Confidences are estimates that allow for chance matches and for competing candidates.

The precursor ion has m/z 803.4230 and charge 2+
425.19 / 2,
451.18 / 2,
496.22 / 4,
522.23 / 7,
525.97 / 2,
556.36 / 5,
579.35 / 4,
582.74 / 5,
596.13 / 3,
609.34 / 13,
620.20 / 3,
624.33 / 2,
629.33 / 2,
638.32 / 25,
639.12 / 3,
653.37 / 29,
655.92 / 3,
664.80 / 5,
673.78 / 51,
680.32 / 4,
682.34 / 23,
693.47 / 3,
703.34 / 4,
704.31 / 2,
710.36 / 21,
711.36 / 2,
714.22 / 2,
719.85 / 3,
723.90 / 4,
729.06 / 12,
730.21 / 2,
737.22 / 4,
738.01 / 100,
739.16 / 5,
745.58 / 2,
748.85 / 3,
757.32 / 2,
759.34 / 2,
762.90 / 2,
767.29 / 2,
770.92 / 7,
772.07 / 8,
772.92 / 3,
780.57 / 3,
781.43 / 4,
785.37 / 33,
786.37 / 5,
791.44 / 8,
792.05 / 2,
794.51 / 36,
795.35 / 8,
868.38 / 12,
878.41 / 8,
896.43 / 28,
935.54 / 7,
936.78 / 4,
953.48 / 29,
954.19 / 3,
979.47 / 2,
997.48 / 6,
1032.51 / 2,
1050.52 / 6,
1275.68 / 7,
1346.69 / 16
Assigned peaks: 496.22 = b2, 556.36 = y5, 609.34 = b3, 638.32 = b10 2+, 653.37 = y6, 673.78 = b11 2+, 710.36 = y7, 711.36 = y7 M+1, 729.06 = b12-H2O 2+, 738.01 = b12 2+, 794.51 = parent-H2O 2+, 868.38 = y9, 878.41 = b6-H2O, 896.43 = b6, 935.54 = b7-H2O, 953.48 = b7, 979.47 = y10-H2O, 997.48 = y10, 1032.51 = b8-H2O, 1050.52 = b8, 1275.68 = b10, 1346.69 = b11
Peptide: [TMT6plex]-HEIEGTGPPQAQL - 99%
Chemical formula: C67[13C]4H113N18[15N]O23; Monoisotopic mass: 1604.8361 Da; Share of listed intensity explained: 68%; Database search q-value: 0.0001; From protein: Protein Niban 2 (Niban2, B4F7E8); Protein positions: 46-58; Precursor neutral mass: 1604.831 Da; Peptide ends: one end was not made by the enzyme; Order taken from the database: H1-E2, G5-T6, P9-Q10

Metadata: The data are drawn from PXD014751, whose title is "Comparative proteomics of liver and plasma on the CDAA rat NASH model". Sample from Rattus norvegicus. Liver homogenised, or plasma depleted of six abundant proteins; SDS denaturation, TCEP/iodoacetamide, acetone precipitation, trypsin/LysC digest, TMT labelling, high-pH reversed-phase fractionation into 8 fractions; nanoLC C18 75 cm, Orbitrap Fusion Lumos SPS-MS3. Conditions of this sample: strain: Han Wistar (RjHan:WI); time: 12 weeks on diet; diet: CDAA and CSAA animals mixed in one TMT plex. Proteins were proteolysed with trypsin. Instrument: Orbitrap Fusion Lumos (fragmentation by CID). Fragment masses are of low resolution, good to about 0.5 m/z.